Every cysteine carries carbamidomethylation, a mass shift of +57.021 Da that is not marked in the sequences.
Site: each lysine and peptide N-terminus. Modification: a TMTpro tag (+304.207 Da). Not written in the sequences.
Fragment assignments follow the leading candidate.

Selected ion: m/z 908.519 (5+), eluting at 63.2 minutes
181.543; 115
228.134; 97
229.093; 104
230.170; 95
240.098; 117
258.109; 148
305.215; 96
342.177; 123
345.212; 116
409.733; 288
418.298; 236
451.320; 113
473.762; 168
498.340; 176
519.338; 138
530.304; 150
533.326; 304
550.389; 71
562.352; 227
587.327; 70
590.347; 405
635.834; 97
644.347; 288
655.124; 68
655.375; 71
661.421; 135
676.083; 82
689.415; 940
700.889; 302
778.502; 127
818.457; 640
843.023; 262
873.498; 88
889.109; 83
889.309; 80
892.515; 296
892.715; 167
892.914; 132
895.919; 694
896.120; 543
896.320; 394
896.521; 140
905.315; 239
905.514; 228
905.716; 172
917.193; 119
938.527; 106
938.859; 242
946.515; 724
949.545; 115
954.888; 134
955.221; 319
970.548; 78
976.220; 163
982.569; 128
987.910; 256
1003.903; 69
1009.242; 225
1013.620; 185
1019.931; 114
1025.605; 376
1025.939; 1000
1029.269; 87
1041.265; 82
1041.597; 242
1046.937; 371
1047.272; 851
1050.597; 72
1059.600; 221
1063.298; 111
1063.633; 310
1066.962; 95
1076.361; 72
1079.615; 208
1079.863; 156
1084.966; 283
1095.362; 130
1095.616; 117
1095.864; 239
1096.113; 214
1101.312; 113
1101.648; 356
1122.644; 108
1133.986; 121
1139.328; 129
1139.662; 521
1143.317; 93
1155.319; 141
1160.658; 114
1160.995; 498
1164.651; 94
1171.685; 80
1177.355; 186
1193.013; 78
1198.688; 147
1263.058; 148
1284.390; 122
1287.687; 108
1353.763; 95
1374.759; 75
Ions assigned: {"y1 +K": 451.320, "y2 +V": 550.389, "y11++": 778.502, "y11+++": 519.338, "y12++ +E": 843.023, "y12+++": 562.352, "y15++ +LID": 1013.620, "y15+++": 676.083, "y22+++": 938.527, "y23+++ +I": 976.220, "y24+++ +V": 1009.242, "y25+++ +L": 1046.937, "y27+++ +NI": 1122.644, "y28+++ +N": 1160.658, "b1 +I": 418.298, "b2 +D": 533.326, "b3 +G": 590.347, "b4 +V": 689.415, "b5 +E": 818.457, "b6 +Q": 946.515, "b7 +L": 1059.600, "b9 +NN": 1287.687, "y3-H2O": 661.421, "b7-H2O": 1041.597, "internal LNN": 342.177, "tag ion": 305.215, "y22+++ M+1": 938.859, "y25+++ M+1": 1047.272}
Proposed peptide: IDGVEQLNNILVIGM[Oxidation]TNRPDLIDEALLRPGRLEVK (confidence 99%)
Mods: oxidation on M15 | Elemental formula: C187[13C]14H343N51[15N]4O60S | Share of listed intensity explained: 36% | Cleavages seen: 18 of 34 | Neutral mass: 4537.559 Da | Order not fixed by the main ion series: G14-D20, L21-D23, A25-E33

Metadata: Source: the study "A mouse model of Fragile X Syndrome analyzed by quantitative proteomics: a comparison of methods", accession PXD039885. The sample analysed here came from Mus musculus. Cryopulverized cerebellum lysed by sonication, DTT/CAA, SP3 cleanup and on-bead Trypsin/LysC digestion; TMTpro labeling and high pH reverse phase fractionation; EASY-nLC 1200, 50 cm EASY-Spray column, Orbitrap Eclipse with MS2, SPS-MS3 or RTS-MS3 acquisition. Recorded for this sample: material: cerebellum; tmt mix: wild type and Fmr1 knockout. Peptides were produced with trypsin as the protease. The peptide ions were fragmented by HCD; the mass spectrometer was Orbitrap Eclipse.